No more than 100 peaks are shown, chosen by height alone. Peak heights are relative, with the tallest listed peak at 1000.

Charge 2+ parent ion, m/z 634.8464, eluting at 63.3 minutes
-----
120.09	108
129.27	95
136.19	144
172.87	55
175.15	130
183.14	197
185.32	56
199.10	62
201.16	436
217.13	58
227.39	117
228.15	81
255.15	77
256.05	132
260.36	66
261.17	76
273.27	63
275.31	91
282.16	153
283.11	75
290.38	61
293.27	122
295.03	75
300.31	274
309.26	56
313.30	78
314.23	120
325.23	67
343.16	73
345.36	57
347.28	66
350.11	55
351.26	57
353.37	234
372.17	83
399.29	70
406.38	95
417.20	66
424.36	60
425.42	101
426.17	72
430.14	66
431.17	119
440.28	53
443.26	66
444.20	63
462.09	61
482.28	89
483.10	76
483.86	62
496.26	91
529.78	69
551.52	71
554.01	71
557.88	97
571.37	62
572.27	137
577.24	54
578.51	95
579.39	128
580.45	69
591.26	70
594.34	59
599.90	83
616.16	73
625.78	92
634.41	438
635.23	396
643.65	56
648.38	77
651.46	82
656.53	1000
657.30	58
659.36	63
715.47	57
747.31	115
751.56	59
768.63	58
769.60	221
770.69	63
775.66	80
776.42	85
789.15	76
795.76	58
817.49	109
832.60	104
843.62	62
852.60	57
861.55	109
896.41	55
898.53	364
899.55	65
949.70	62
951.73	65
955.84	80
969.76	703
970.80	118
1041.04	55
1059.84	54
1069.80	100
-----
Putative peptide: EAVAELPAAIER (99%)
Elemental formula: C55H93N15O19
Mass error: +0.8 ppm
Share of listed intensity explained: 39%
Bonds covered: 7 of 11
Species: Deinococcus radiodurans
Observed mass: 1267.678 Da
Peak labels: y6 at 656.53 | y9 at 969.76 | b2 at 201.16 | y8 at 898.53 | b3 at 300.31 | b4-H2O at 353.37 | y7 at 769.60 | b2-H2O at 183.14 | b3-H2O at 282.16 | y1 at 175.15 | y9 iso1 at 970.80 | precursor-H2O^2+ at 625.78 | b5-H2O at 482.28 | y3-H2O at 399.29 | y9-H2O at 951.73 | y8 iso1 at 899.55 | y7 iso1 at 770.69 | y7-H2O at 751.56 | b9 at 852.60

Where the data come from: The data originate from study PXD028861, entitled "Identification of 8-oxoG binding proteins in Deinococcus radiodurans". The specimen is from Deinococcus radiodurans R1 = ATCC 13939 = DSM 20539. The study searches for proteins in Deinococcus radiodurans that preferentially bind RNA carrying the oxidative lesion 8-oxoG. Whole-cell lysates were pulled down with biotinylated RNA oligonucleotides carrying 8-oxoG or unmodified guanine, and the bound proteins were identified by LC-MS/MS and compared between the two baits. Sample conditions: strain: R1 (ATCC 13939); material: whole-cell lysate; genotype: wild type; treatment: 8-oxoG-modified RNA bait; medium: TGY; time: harvested at OD600 0.8; extract: RNA affinity pull-down eluate. The protein sample was treated with trypsin for digestion. Fragmentation was done with HCD. Fragments were measured at unit resolution, so match them within 0.5 m/z.